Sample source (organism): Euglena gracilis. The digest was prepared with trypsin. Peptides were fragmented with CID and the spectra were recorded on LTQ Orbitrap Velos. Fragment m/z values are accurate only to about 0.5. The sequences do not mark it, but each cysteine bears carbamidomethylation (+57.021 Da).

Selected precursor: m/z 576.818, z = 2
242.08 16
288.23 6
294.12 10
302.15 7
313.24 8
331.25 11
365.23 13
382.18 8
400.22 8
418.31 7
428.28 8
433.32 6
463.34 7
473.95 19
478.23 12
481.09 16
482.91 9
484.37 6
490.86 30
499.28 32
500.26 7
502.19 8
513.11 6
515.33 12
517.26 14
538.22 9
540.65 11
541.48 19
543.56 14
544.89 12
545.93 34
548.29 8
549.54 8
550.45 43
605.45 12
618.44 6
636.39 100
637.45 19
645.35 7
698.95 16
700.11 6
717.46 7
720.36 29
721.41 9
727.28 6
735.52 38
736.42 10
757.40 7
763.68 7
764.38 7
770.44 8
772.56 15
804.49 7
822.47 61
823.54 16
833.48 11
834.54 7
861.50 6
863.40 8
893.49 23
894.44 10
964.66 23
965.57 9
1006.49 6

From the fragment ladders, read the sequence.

Charge 2+ and m/z 576.818 put the neutral mass of the precursor at 1151.621 Da.

The y ions, taken from the C-terminus, build up from water plus a proton (19.018):
y2 294.12: +275.10 = a mass that would fit C(+57.02) + D, or F + K/Q, or K/Q + M(+15.99)
y3 365.23: +71.11 = A
y4 478.23: +113.00 = L/I
y6 636.39: +158.16 = a mass that would fit A + S, or G + T
y7 735.52: +99.13 = V
y8 822.47: +86.95 = S
y9 893.49: +71.02 = A
y10 964.66: +71.17 = A
The last y ion falls 187.97 short of MH+, which corresponds to a mass that would fit G + M, or S + T

Start at 1.007 (a proton) and follow the b series from the N-terminus:
b 331.25: +330.24 = an unassigned stretch
b 418.31: +87.06 = S
b 517.26: +98.95 = V
b 1006.49: +489.23 = an unassigned stretch
(MH+ - H2O) less the final b ion: 128.13 = K/Q

Between the cleavages of b 1006.49 and y 294.12, by the precursor mass: 146.97 = F

These steps get as far as [187.97]AASV[158.16]LAF(K/Q), leaving the gaps open. L = Leu or Ile.

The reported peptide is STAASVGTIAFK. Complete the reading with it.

Gap 187.97 -> ST (188.080)
Gap 158.16 -> GT (158.069)
Total: 1151.619 Da calculated, 1151.621 Da from the precursor.

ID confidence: 99%
Peak annotations:
636.39: y6
822.47: y8
735.52: y7
499.28: b6-H2O
964.66: y10
893.49: y9
637.45: y6 isotope
242.08: b3-H2O
823.54: y8 isotope
517.26: b6
365.23: y3
478.23: y4
331.25: b4
894.44: y9 isotope
294.12: y2
736.42: y7 isotope
965.57: y10 isotope
482.91: y10++
400.22: b5-H2O
770.44: b9-H2O
313.24: b4-H2O
804.49: y8-H2O
418.31: b5
717.46: y7-H2O
1006.49: b11
618.44: y6-H2O